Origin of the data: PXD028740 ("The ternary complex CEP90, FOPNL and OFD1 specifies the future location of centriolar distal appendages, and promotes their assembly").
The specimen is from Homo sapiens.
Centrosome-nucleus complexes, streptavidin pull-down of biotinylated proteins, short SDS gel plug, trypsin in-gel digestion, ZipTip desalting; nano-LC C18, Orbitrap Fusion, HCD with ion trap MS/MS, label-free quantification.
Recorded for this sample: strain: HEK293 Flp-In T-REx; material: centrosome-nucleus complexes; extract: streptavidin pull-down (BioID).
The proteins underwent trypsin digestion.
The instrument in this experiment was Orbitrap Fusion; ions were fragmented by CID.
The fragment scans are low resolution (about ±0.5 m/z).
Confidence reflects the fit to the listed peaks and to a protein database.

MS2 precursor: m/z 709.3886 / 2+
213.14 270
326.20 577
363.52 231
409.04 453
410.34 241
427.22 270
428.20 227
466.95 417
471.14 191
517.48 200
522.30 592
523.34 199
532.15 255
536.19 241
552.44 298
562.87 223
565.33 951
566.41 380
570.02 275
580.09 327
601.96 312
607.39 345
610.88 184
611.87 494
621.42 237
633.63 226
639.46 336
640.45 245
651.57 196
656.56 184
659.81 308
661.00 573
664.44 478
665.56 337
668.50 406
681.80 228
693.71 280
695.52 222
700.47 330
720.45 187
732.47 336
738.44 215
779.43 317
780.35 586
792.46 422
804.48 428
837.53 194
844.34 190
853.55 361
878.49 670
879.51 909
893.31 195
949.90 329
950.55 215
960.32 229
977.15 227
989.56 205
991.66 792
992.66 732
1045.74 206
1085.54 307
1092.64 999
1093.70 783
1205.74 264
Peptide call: DPITIVDVPAHLQ
Reliability: 0.99
PTMs: none
Calculated monoisotopic mass: 1416.7613 Da
Bond coverage: 9 of 12
Precursor neutral mass: 1416.763 Da
Termini: one end was not made by the enzyme
Order not fixed by the main ion series: D1-P2, A10-H11, L12-Q13
Fragment annotation: y10 (1092.64), y5 (565.33), y9 (991.66), y10 iso1 (1093.70), y8 (878.49), b5-H2O (522.30), b3 (326.20), y6 (664.44), y5 iso1 (566.41), b8 (853.55), b6 (639.46), p-H2O++ (700.47), b11++ (580.09), y7 (779.43), b4 (427.22), b2 (213.14), y11 (1205.74), b6-H2O (621.42), b9 (950.55), b5-H2O iso1 (523.34)